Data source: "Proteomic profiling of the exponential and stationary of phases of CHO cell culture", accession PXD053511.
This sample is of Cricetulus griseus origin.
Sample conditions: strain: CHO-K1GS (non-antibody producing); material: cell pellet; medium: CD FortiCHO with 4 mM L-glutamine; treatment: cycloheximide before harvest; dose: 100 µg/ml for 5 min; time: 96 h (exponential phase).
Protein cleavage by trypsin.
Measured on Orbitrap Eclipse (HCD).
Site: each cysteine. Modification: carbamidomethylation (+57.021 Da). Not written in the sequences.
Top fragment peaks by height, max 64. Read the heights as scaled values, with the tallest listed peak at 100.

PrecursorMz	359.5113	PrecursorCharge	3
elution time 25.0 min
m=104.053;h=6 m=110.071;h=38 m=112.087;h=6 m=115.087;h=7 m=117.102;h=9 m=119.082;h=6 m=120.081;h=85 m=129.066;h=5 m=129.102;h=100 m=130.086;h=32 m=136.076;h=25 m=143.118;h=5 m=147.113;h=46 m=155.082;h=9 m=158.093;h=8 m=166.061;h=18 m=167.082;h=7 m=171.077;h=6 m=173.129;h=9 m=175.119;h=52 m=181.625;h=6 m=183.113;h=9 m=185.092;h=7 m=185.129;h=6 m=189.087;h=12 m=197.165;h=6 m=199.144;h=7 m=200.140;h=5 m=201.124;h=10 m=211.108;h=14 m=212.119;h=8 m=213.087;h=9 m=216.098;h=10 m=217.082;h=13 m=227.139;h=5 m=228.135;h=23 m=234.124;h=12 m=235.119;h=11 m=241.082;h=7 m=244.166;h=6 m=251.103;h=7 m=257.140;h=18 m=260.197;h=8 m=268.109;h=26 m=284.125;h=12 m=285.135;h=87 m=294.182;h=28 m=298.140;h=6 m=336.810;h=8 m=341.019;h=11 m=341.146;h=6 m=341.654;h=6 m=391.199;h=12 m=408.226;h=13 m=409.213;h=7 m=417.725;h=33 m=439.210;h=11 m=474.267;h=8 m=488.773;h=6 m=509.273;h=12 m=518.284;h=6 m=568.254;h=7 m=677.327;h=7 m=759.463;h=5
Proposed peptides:
1. FHPGETNFK [0.99]
Modifications: none
Calculated mass: 1075.5087 Da
From protein: Zinc fingers and homeoboxes protein 2 (Zhx2, G3IPD2)
Neutral mass: 1075.512 Da
Order not shown by the fragments: F1-H2, P3-G4
Explained peaks:
  129.102 y1-H2O
  285.135 b2
  120.081 immonium F
  147.113 y1
  110.071 immonium H
  130.086 y1-NH3
  294.182 y2
  257.140 a2
  408.226 y3
  284.125 internal PGE
  391.199 y3-NH3
  509.273 y4
  439.210 b4
  677.327 y6-H2O
  568.254 b5